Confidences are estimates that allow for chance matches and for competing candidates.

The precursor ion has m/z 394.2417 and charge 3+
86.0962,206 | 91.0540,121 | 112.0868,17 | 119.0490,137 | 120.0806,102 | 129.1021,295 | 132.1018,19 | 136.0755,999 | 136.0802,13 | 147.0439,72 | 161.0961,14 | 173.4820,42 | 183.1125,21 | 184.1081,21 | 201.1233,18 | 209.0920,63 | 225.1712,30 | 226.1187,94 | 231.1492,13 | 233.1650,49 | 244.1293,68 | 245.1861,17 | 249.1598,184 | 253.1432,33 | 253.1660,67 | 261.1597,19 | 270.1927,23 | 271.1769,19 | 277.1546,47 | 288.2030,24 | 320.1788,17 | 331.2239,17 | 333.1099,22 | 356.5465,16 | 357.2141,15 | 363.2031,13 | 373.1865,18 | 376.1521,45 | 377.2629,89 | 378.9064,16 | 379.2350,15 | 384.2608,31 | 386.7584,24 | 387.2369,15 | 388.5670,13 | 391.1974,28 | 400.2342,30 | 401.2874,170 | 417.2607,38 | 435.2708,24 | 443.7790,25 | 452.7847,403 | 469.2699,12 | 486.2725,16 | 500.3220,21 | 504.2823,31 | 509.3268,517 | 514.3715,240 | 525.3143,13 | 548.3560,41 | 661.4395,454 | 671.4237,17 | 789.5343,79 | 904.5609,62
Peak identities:
| m/z | ion |
|---|---|
| 86.10 | imm L/I |
| 112.09 | imm R-NH3 |
| 120.08 | imm F |
| 132.10 | y1 |
| 136.08 | imm Y |
| 233.17 | int FI-CO |
| 244.13 | int DK |
| 245.19 | y2 |
| 249.16 | a2 |
| 261.16 | int FI |
| 270.19 | int IR |
| 277.15 | b2 |
| 331.22 | y5(2+) |
| 357.21 | int LDK |
| 384.26 | y3-NH3 |
| 386.76 | y6-NH3(2+) |
| 388.57 | prec-NH3(3+) |
| 391.20 | int DKF |
| 401.29 | y3 |
| 417.26 | int FIR |
| 443.78 | y7-H2O(2+) |
| 452.78 | y7(2+) |
| 500.32 | y8-H2O(2+) |
| 504.28 | int LDKF |
| 509.33 | y8(2+) |
| 514.37 | y4 |
| 525.31 | b8(2+) |
| 661.44 | y5 |
| 789.53 | y6 |
| 904.56 | y7 |
Possible peptides:
1. YLDKFIRLL, probability 0.99
Calculated mass: 1179.7016 Da
Precursor error: +1.4 ppm
Intensity explained: 72%
Cleavages seen: 8 of 8
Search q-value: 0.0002

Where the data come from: This one is from Homo sapiens. Experimental condition: run type: fraction series; strain: SK-N-MC expressing HLA-A*02:01; material: cells; health: Ewing sarcoma; treatment: interferon gamma; dose: 100 IU/mL; time: 24 h; extract: HLA class I peptides (bb7.2 immunoprecipitation); fraction: 6. No protease was used to prepare these peptides. Mass spectrometer Orbitrap Fusion, fragmentation HCD.